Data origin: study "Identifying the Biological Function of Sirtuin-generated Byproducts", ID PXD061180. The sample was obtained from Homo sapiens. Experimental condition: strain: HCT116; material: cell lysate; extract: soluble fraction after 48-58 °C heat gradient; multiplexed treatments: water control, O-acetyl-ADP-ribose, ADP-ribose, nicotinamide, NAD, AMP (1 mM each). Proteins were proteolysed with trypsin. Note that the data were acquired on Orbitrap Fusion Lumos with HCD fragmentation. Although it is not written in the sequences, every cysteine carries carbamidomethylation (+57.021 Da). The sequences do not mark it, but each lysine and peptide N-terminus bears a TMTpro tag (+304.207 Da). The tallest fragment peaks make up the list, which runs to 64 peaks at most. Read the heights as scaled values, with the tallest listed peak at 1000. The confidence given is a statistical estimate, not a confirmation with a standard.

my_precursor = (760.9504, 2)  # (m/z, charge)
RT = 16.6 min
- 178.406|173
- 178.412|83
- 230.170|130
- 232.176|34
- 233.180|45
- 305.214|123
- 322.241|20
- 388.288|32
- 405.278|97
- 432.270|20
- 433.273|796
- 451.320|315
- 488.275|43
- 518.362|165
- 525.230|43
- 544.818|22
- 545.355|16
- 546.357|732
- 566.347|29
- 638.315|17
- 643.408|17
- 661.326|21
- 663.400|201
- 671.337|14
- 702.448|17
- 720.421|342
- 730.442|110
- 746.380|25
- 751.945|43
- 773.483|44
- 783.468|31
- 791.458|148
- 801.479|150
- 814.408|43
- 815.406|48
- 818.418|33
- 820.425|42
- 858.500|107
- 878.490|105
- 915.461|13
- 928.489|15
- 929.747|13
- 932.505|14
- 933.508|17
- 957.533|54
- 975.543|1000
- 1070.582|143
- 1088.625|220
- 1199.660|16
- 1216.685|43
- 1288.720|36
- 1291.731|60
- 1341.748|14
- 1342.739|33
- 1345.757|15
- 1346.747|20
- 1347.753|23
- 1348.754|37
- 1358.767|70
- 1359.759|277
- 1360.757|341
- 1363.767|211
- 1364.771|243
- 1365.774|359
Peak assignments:
| m/z | ion |
|---|---|
| 451.320 | y1 +K |
| 566.347 | y2 +D |
| 663.400 | y3 +P |
| 720.421 | y4 +G |
| 791.458 | y5 +A |
| 878.490 | y6 +S |
| 975.543 | y7 +P |
| 488.275 | y7^2 |
| 1088.625 | y8 +L |
| 544.818 | y8^2 |
| 433.273 | b1 +Q |
| 546.357 | b2 +L |
| 643.408 | b3 +P |
| 730.442 | b4 +S |
| 801.479 | b5 +A |
| 858.500 | b6 +G |
| 1070.582 | b8 +PD |
| 957.533 | y7-H2O |
| 783.468 | b5-H2O |
| 405.278 | a1 |
| 518.362 | a2 |
| 702.448 | a4 |
| 773.483 | a5 |
| 751.945 | precursor-H2O^2 |
| 525.230 | PSAGPD internal |
| 305.214 | cleaved tag |
Candidates:
1. QLPSAGPDK (99%)
Mods: only the fixed ones | Formula: C55[13C]14H115N13[15N]4O20 | Theoretical neutral mass: 1519.8855 Da | Error: +0.5 ppm | Share of listed intensity explained: 66% | Species: Homo sapiens